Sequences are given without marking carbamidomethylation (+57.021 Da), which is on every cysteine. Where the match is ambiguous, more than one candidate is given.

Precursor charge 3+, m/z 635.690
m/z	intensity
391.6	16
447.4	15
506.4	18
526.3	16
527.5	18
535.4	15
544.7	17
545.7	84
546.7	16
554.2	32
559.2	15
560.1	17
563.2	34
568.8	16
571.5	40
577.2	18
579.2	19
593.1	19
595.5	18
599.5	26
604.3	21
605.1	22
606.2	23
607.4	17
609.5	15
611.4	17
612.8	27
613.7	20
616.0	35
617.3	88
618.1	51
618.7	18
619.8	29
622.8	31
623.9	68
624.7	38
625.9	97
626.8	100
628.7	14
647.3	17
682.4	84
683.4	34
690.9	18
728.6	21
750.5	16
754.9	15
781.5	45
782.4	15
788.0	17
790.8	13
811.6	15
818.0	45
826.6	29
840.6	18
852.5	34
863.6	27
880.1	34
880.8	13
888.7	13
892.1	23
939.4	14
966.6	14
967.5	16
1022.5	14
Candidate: KPNTTGLNLNAVGVELHK (prob. 0.99)
Mods: none; Elemental formula: C83H141N25O26; Calculated mass: 1904.0480 Da; Matched intensity: 25%; Backbone bonds with an ion: 11 of 17; Protein match: GRase (KP509_22G081700, A0A8T2SA43); Species: Ceratopteris richardii; Order taken from the database: K1-P2, N3-G6, L7-N8, G13-V14
Explained peaks:
391.6	16	none
447.4	15	none
506.4	18	none
526.3	16	y4
527.5	18	b10++
535.4	15	none
544.7	17	none
545.7	84	none
546.7	16	none
554.2	32	none
559.2	15	none
560.1	17	none
563.2	34	b11++
568.8	16	none
571.5	40	none
577.2	18	none
579.2	19	none
593.1	19	none
595.5	18	none
599.5	26	b6
604.3	21	none
605.1	22	none
606.2	23	none
607.4	17	none
609.5	15	none
611.4	17	none
612.8	27	none
613.7	20	none
616.0	35	none
617.3	88	none
618.1	51	none
618.7	18	none
619.8	29	none
622.8	31	none
623.9	68	none
624.7	38	none
625.9	97	none
626.8	100	none
628.7	14	none
647.3	17	none
682.4	84	y6
683.4	34	y6 M+1
690.9	18	none
728.6	21	none
750.5	16	none
754.9	15	b15++
781.5	45	y7
782.4	15	y7 M+1
788.0	17	none
790.8	13	none
811.6	15	b16++
818.0	45	none
826.6	29	b8
840.6	18	y16++
852.5	34	y8
863.6	27	none
880.1	34	b17++
880.8	13	none
888.7	13	none
892.1	23	none
939.4	14	b9
966.6	14	y9
967.5	16	none
1022.5	14	none

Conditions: Organism: Ceratopteris richardii. Experimental condition: run type: fraction series; material: frond extract; extract: native extract, size exclusion chromatography. Protease for the digest: trypsin. The mass spectrometer was Orbitrap Fusion. Low-resolution MS/MS; allow 0.5 m/z on fragment masses.